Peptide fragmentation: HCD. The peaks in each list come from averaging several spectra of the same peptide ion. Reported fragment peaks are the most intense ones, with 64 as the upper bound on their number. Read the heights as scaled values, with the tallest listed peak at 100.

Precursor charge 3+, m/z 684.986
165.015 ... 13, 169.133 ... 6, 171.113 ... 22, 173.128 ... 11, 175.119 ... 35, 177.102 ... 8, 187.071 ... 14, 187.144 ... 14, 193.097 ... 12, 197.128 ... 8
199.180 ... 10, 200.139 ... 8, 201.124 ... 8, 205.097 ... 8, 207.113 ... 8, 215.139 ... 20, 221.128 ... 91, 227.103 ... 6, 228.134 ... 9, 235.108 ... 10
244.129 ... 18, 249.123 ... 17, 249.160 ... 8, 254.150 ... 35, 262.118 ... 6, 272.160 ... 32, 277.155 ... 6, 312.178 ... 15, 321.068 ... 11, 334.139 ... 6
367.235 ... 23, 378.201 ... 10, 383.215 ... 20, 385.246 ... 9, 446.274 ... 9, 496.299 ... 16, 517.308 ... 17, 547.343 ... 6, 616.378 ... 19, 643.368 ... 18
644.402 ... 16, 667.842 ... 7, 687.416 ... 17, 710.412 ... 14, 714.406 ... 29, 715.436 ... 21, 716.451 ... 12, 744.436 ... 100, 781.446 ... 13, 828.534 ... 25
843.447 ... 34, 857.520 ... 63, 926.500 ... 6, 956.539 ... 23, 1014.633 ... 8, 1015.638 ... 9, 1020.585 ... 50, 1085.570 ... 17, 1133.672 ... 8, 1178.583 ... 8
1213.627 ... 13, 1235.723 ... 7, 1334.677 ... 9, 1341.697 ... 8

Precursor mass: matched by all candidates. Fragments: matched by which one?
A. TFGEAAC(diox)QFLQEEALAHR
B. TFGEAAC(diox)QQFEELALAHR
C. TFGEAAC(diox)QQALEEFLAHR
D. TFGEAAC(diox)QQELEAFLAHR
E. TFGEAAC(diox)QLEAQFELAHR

Candidate D. b and y ions matched to peaks: 7 for A, 8 for B, 9 for C, 12 for D and 7 for E.

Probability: 99%
Fragment annotation: y1 at 175.12 | a2 at 221.13 | b2 at 249.12 | y2 at 312.18 | FGE internal at 334.14 | y3 at 383.22 | y4 at 496.30 | y5 at 643.37 | y6 at 714.41 | y7 at 843.45 | y8 at 956.54 | y9 at 1085.57 | y10 at 1213.63 | y11 at 1341.70